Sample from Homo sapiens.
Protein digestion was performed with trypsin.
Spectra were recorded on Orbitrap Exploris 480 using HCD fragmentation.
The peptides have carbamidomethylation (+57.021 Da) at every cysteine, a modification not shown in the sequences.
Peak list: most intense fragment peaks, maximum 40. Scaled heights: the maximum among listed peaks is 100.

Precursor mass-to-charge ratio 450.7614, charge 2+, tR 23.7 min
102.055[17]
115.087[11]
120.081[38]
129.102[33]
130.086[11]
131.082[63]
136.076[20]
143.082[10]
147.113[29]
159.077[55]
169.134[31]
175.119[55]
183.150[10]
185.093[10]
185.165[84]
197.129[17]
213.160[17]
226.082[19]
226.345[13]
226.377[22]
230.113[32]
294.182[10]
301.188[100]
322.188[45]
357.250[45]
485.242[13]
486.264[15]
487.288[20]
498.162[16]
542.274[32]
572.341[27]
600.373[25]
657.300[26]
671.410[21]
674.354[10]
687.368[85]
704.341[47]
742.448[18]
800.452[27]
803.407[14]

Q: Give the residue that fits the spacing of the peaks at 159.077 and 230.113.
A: Gap 71.036: alanine (A), residue mass 71.037.

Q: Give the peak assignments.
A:
m/z 129.102: y1-H2O
m/z 130.086: y1-NH3
m/z 131.082: a2
m/z 147.113: y1
m/z 159.077: b2
m/z 230.113: b3
m/z 301.188: y3
m/z 487.288: y5
m/z 600.373: y6
m/z 671.410: y7
m/z 742.448: y8

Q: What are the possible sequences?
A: SAAALSVPGK
Confidence in the match: firm

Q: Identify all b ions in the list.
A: b2 and b3.

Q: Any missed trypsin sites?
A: Zero missed sites.

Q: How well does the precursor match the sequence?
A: We calculate m/z 450.7611, so the error is +0.7 ppm.

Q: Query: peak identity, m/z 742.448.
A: The peak at m/z 742.448 is the ion y8, which here means the last 8 residues (AALSVPGK), charge 1+.